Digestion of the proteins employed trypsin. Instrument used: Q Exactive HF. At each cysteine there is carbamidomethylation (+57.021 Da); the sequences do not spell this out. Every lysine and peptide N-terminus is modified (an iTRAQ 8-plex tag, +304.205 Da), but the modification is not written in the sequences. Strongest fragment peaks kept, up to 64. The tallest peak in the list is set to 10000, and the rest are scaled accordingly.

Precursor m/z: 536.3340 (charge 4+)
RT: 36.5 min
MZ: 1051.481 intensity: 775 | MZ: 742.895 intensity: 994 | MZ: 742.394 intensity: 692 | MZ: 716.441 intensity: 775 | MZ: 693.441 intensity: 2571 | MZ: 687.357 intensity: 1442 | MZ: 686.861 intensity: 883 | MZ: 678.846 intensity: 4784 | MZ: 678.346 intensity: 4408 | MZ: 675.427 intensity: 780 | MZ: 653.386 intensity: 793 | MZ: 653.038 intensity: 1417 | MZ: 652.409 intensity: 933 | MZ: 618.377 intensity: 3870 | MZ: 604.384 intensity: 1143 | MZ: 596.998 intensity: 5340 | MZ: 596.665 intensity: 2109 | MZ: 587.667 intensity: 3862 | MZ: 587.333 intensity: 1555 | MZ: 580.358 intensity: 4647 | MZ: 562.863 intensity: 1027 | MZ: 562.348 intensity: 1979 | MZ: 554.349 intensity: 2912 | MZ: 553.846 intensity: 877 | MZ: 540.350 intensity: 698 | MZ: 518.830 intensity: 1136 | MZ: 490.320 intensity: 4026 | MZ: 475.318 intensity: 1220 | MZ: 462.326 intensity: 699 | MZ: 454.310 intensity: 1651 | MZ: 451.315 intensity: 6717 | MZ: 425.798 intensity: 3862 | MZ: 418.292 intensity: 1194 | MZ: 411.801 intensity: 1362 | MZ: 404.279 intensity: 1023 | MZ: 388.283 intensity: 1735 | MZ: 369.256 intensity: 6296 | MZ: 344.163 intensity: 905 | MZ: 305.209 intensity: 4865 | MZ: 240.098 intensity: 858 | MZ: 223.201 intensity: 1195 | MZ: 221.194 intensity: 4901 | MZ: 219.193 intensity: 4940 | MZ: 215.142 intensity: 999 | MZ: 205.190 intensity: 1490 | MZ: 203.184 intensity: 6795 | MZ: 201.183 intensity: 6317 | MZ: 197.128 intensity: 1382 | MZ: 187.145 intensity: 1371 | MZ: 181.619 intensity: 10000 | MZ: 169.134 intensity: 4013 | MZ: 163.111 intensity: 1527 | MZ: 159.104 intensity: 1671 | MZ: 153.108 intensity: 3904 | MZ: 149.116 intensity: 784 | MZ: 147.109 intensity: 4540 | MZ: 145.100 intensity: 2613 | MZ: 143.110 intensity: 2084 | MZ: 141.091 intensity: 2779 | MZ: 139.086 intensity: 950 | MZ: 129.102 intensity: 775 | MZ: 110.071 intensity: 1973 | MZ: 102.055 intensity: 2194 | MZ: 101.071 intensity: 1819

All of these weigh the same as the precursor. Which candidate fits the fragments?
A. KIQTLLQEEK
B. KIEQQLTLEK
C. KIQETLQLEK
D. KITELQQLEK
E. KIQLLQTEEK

B
Series b and y, matched ions: 5 for A, 8 for B, 6 for C, 5 for D and 4 for E.

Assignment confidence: 0.99
Annotation: 101.07 Imm-Q, 102.06 Imm-E, 305.21 intact tag, 369.26 b1²⁺, 425.80 b2²⁺, 451.32 y1, 490.32 b3²⁺, 554.35 b4²⁺, 562.35 y2-H2O, 580.36 y2, 618.38 b5²⁺, 675.43 y3-H2O, 693.44 y3, 716.44 b7-H2O²⁺